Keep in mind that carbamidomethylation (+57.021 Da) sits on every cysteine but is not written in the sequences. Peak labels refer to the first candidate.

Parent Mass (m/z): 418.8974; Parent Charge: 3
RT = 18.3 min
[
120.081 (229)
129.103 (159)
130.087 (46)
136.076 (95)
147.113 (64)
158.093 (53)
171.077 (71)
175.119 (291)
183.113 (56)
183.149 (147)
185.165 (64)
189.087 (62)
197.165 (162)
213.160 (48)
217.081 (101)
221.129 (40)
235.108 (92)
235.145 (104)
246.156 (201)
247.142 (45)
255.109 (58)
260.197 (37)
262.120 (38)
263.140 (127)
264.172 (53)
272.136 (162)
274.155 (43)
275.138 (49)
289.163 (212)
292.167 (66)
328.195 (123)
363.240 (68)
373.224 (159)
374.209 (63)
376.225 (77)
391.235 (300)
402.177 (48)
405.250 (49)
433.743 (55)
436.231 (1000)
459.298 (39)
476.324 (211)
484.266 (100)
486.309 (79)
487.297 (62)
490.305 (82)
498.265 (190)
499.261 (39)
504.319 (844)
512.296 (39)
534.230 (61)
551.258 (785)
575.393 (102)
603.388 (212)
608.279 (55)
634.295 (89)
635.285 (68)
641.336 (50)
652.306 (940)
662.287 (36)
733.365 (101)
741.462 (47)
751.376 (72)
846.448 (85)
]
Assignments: 175.12 y1 +R, 289.16 y2 +N, 436.23 y3 +F, 551.26 y4 +D, 652.31 y5 +T, 751.38 y6 +V, 292.17 b2 +KY, 391.24 b3 +V, 504.32 b4 +I, 603.39 b5 +V, 158.09 y1-17, 272.14 y2-17, 534.23 y4-17, 634.30 y5-18, 635.29 y5-17, 733.37 y6-18, 846.45 y7-18, 274.16 b2-18, 275.14 b2-17, 373.22 b3-18, 374.21 b3-17, 486.31 b4-18, 487.30 b4-17, 264.17 a2, 363.24 a3, 476.32 a4, 575.39 a5, 185.17 internal VI-28, 189.09 internal TD-28, 213.16 internal VI, 217.08 internal TD, 235.15 internal YV-28, 262.12 internal FN, 263.14 internal YV, 376.23 internal YVI, 120.08 imm. F, 136.08 imm. Y
Peptide matches:
1. KYVIVTDFNR (confidence 0.90)
Modifications: none; Error: -5.1 ppm; Backbone bonds with an ion: 8 of 9; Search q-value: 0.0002

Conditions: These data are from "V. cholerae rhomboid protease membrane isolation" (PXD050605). Sample organism: Vibrio cholerae O1 biovar El Tor str. N16961. Experimental condition: strain: N16961; material: membrane fraction; fraction: gel band 10. enzyme=trypsin. Tandem mass spectra were obtained on Orbitrap Fusion Lumos.